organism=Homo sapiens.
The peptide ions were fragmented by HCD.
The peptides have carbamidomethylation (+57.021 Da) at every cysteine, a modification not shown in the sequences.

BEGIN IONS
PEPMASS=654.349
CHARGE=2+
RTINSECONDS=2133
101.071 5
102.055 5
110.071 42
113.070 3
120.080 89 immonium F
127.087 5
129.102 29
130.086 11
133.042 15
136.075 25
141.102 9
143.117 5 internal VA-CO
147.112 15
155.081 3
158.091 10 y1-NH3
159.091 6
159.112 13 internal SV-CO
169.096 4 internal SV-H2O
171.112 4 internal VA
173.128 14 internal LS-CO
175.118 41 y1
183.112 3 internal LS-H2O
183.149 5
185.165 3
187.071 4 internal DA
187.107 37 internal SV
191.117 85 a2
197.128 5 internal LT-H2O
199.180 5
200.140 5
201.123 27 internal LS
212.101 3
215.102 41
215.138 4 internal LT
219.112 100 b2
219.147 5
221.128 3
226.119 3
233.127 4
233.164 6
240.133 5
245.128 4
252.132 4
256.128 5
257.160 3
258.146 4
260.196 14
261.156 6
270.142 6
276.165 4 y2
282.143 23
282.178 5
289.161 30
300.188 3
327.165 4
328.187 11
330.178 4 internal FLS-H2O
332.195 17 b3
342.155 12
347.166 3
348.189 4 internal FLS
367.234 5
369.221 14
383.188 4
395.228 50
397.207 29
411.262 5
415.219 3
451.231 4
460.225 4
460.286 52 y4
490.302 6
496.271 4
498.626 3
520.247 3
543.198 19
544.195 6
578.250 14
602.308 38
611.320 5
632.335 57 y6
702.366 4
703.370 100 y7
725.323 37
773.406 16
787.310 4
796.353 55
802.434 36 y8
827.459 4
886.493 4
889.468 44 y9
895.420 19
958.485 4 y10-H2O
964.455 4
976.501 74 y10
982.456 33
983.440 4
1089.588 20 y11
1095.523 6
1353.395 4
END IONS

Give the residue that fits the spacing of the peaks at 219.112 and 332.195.
The observed gap, 113.083, agrees with the residue mass of leucine or isoleucine (L/I), 113.084.

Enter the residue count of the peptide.
Residues: 13.

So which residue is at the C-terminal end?
Arginine (R)

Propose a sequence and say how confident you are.
#1 AFLSSVAGDALTR (99%)

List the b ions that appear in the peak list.
b2 and b3.

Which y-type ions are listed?
y1, y2, y4, y6, y7, y8, y9, y10 and y11.

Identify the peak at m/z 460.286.
Ion y4 is the peak at m/z 460.286: the last 4 residues (ALTR), charge 1+.

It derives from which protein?
Stalled ribosome sensor GCN1 (GCN1, Q92616), residues 2095 to 2107.